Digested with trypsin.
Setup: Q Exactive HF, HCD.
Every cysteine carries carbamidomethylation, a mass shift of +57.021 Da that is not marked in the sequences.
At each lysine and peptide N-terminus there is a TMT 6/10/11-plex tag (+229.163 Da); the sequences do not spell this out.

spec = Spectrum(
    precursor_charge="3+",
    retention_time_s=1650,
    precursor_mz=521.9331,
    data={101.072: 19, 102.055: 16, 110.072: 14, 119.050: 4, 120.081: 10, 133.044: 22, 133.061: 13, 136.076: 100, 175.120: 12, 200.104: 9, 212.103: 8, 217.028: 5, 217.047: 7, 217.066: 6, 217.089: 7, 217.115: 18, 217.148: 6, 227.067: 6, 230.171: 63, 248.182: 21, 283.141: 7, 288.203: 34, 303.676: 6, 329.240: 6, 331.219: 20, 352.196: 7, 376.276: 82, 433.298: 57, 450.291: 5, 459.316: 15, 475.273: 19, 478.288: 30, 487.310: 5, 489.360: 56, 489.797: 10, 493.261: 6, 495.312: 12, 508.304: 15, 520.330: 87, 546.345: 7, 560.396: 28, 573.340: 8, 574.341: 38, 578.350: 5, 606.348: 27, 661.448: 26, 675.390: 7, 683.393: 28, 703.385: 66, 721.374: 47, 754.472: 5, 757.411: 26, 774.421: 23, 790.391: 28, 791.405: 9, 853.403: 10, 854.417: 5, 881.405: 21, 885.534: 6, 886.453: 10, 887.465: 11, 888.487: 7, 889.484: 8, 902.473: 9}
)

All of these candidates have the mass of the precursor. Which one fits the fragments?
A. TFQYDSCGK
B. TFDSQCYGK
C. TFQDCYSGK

C, namely TFQDCYSGK. The counts of b and y ions that match are 6 for A, 5 for B and 9 for C.

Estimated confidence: high
Fragment matches:
376.276,y1
433.298,y2
520.330,y3
683.393,y4
331.219,b1
478.288,b2
606.348,b3
721.374,b4
881.405,b5
450.291,a2
578.350,a3
101.072,immonium Q
120.081,immonium F
133.044,immonium C(cam)
136.076,immonium Y
230.171,intact tag